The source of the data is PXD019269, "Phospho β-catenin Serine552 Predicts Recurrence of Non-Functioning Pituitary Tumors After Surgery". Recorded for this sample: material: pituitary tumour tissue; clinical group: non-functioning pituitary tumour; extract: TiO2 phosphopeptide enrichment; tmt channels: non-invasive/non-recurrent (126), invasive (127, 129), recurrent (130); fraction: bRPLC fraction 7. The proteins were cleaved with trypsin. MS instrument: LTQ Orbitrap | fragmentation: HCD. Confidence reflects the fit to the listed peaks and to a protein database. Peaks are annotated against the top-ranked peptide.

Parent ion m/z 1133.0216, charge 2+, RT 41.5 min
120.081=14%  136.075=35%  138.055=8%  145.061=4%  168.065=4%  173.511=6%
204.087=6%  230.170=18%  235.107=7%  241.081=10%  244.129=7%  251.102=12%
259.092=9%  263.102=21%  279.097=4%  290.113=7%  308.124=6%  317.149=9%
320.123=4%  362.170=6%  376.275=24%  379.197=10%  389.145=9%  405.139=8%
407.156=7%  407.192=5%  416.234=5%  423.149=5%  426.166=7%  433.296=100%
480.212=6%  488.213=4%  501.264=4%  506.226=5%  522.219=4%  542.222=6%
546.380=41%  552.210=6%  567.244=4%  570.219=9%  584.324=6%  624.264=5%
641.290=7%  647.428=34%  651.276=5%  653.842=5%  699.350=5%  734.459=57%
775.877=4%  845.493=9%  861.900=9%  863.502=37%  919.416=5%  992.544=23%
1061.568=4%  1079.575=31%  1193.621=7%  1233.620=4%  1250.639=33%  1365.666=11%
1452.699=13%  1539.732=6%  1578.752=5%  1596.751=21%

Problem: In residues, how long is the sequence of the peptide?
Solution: A total of 20 residues.

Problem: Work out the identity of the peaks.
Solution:
- 376.275: y1
- 433.296: y2
- 546.380: y3
- 647.428: y4
- 734.459: y5
- 863.502: y6
- 992.544: y7
- 1079.575: y8
- 1193.621: y9
- 1250.639: y10
- 1365.666: y11
- 1452.699: y12
- 1539.732: y13
- 1596.751: y14
- 263.102: b2
- 426.166: b3
- 570.219: b5
- 845.493: y6-H2O
- 1061.568: y8-H2O
- 1233.620: y10-NH3
- 1578.752: y14-H2O
- 552.210: b5-H2O
- 651.276: b6-H2O
- 235.107: a2
- 542.222: a5
- 145.061: int SG
- 241.081: int EE-H2O
- 244.129: int SGV
- 251.102: int YS
- 259.092: int EE
- 279.097: int DY
- 290.113: int YSG-H2O
- 308.124: int YSG
- 407.192: int YSGV
- 423.149: int DYSG
- 120.081: immonium F
- 136.075: immonium Y
- 230.170: intact tag

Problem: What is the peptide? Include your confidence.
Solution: FDYSGVGSSDGNSEESTLGK(tmt) 0.99